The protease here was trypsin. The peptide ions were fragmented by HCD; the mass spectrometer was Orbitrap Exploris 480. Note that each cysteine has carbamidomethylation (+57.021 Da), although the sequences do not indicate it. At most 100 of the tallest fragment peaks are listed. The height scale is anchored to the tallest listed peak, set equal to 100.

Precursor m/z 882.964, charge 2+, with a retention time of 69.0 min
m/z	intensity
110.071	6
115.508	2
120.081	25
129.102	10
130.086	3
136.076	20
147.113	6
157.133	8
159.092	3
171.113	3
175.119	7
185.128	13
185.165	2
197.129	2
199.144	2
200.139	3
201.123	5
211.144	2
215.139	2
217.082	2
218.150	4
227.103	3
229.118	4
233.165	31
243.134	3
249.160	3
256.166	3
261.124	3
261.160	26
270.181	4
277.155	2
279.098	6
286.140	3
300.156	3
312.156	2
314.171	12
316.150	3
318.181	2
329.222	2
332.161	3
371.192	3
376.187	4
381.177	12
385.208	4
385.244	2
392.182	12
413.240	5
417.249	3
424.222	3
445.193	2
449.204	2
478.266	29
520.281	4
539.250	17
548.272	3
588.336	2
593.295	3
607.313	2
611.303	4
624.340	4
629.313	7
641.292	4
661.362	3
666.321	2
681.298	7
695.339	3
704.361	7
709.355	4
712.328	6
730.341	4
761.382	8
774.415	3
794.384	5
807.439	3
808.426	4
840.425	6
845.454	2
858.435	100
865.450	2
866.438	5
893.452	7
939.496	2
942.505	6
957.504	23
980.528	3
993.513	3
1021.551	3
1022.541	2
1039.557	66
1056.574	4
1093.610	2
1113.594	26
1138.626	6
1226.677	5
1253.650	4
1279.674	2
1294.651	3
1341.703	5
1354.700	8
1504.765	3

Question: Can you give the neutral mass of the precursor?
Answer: 1763.913 Da, where the mass equals 2 times (m/z − 1.00728).

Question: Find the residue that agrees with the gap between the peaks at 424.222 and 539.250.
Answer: The two peaks differ by 115.028; this matches aspartate (D), residue mass 115.027.

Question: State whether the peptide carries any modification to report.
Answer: No, none.

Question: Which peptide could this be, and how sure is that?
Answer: FLYDIGVVPGPEPYAK (confidence 99%)

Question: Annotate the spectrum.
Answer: 147.113: y1; 218.150: y2; 478.266: y4; 607.313: y5; 704.361: y6; 761.382: y7; 858.435: y8; 957.504: y9; 1056.574: y10; 1113.594: y11; 1226.677: y12; 1341.703: y13; 1504.765: y14; 261.160: b2; 424.222: b3; 539.250: b4; 709.355: b6; 808.426: b7; 129.102: y1-18; 130.086: y1-17; 200.139: y2-18; 201.123: y2-17; 840.425: y8-18; 939.496: y9-18; 520.281: y10-17^2; 233.165: a2; 171.113: internal-IG; 197.129: internal-VP; 199.144: internal-VV; 227.103: internal-PE; 229.118: internal-DI; 249.160: internal-LY-28; 256.166: internal-GVV; 261.124: internal-PY; 270.181: internal-IGV; 277.155: internal-LY; 279.098: internal-YD; 286.140: internal-DIG; 332.161: internal-PYA; 381.177: internal-PGPE; 385.208: internal-DIGV; 392.182: internal-LYD; 449.204: internal-YDIG; 641.292: internal-PGPEPY; 120.081: immonium F; 136.076: immonium Y

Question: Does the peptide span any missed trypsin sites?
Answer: None were missed.